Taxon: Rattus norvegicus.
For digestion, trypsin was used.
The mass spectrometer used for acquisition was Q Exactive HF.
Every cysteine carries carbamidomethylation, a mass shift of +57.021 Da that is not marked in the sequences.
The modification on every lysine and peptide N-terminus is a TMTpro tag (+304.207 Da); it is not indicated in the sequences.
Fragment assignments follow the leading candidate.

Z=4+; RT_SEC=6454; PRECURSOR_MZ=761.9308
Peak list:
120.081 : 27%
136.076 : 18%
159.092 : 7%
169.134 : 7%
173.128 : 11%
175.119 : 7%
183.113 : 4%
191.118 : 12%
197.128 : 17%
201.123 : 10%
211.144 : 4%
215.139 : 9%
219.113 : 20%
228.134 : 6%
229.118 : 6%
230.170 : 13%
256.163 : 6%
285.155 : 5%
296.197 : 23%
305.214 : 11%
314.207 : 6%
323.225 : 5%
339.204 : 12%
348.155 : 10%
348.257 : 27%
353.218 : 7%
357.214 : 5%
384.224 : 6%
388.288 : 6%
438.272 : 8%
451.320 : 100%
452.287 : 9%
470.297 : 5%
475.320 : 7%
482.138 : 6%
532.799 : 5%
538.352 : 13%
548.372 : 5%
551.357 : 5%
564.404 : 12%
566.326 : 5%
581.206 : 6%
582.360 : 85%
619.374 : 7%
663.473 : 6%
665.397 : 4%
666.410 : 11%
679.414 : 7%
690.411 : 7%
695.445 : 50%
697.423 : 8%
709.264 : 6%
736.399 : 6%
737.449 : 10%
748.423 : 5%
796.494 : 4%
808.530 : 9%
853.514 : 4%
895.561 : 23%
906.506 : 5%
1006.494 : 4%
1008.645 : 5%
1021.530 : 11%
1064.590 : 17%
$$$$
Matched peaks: y1+ +K (451.320), y2+ +I (564.404), y3+ +V (663.473), b2+ +AV (475.320), b4+ +SG (619.374), b5+ +A (690.411), a1+ (348.257), int AIA (256.163), int TAIA (357.214), imm. Y (136.076), cleaved tag (305.214)
ID: AVSGASAGDYSDAIETLLTAIAVIK [good]
Calculated monoisotopic mass: 3043.6938 Da; Matched intensity: 26%; Bonds covered: 6 of 24; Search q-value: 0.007; Protein: Cleavage and polyadenylation specificity factor subunit 7 (Cpsf7, Q5XI29); Protein positions: 346-370; Measured neutral mass: 3043.694 Da; Stretches of unproven order: A1-V2, S3-G4, S6-A22